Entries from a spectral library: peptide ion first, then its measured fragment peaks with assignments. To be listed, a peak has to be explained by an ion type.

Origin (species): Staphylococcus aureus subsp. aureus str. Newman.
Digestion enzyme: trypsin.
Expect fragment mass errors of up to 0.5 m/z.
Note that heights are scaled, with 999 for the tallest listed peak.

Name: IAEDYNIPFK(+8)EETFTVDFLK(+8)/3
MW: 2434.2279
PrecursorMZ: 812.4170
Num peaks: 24
415.4 19 y3
429.2 17 b4
530.4 27 y4
629.4 42 y5
686.8 58 y11 2+
706.3 41 b6
729.5 66 b12 2+
730.5 91 y6
800.4 141 y13-H2O 2+ or y13-NH3 2+
853.5 24 b14 2+
865.5 39 y14 2+
877.6 115 y7
878.6 28 y7 isotope
922.8 138 y15 2+
978.7 112 y8
979.7 52 y8 isotope
1004.0 89 y16 2+
1061.8 327 y17 2+
1107.8 38 y9
1117.3 191 y18-H2O 2+
1126.3 999 y18 2+
1161.9 356 y19 2+
1236.7 55 y10
1237.8 20 y10 isotope
Confidence in the match: 0.99

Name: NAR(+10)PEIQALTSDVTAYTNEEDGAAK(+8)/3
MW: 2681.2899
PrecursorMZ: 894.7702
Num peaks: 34
352.2 111 b3
354.3 84 y4
469.4 63 y5
552.8 75 b10 2+
598.5 67 y6
654.0 193 b12 2+
694.6 203 b13-H2O 2+
703.7 387 b13 2+
754.1 702 b14 2+
780.5 480 b15-H2O 2+
789.7 999 b15 2+
841.5 414 y8
862.0 220 b16-H2O 2+
871.1 722 b16 2+
921.8 297 b17 2+
924.5 66 y9-H2O
942.5 648 y9
943.6 205 y9 isotope
978.8 248 b18 2+
1003.6 308 b9
1004.7 117 b9 isotope
1043.1 130 b19 2+
1087.7 84 b10-NH3
1088.6 85 y10-NH3
1105.6 649 y10
1106.7 321 y10 isotope
1165.0 113 b21 2+
1176.6 510 y11
1191.6 65 b11
1220.3 127 b23-H2O 2+
1229.2 753 b23 2+
1264.8 486 b24 2+
1277.6 306 y12
1278.7 156 y12 isotope
Confidence in the match: 0.99

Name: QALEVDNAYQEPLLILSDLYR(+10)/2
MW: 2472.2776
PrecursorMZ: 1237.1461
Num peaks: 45
576.4 51 y4
663.5 160 y5
664.4 73 y5 isotope
752.5 86 b7-H2O
758.5 82 y6-H2O
776.5 601 y6
777.6 253 y6 isotope
823.5 69 b8-H2O
824.5 512 b8-NH3
825.4 98 b8-NH3 isotope
889.7 496 y7
890.6 159 y7 isotope
987.7 50 b9-NH3
1002.7 200 y8
1003.6 75 y8 isotope
1004.6 78 b9
1005.5 41 b9 isotope
1016.8 44 y17 2+
1114.6 70 b10-H2O
1115.6 82 b10-NH3
1132.6 100 b10
1212.8 999 y10
1213.9 571 y10 isotope
1244.6 118 b11-NH3
1245.5 65 b11-NH3 isotope
1261.7 65 b11
1341.9 394 y11
1342.9 266 y11 isotope
1451.9 41 y12-H2O
1453.0 94 y12-NH3
1453.9 111 b13-H2O
1470.1 368 y12
1471.0 267 y12 isotope
1567.8 48 b14-NH3
1585.0 76 b14
1615.1 41 y13-H2O
1633.1 353 y13
1634.1 313 y13 isotope
1680.9 116 b15-NH3
1698.0 89 b15
1699.0 114 b15 isotope
1704.1 97 y14
1705.1 92 y14 isotope
1933.1 144 y16
1934.2 138 y16 isotope
Confidence in the match: 0.99

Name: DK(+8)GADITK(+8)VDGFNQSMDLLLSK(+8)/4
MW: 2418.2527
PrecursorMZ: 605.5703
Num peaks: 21
355.4 200 y3
460.1 301 b13 3+
468.3 141 y4
502.7 623 b14 3+
531.7 617 b15 3+
558.9 231 b11 2+
632.4 416 b12 2+
689.3 461 b19 3+ or b13 2+
696.5 492 y6
697.5 143 y6 isotope
753.5 600 b14 2+
755.8 194 b21 3+
788.1 999 y14 2+
797.0 385 b15 2+
809.6 122 y7-H2O
827.6 526 y7
914.6 511 y8
915.5 129 y8 isotope
920.2 150 b17 2+
976.4 277 b18 2+
1033.0 193 b19 2+
Confidence in the match: 0.99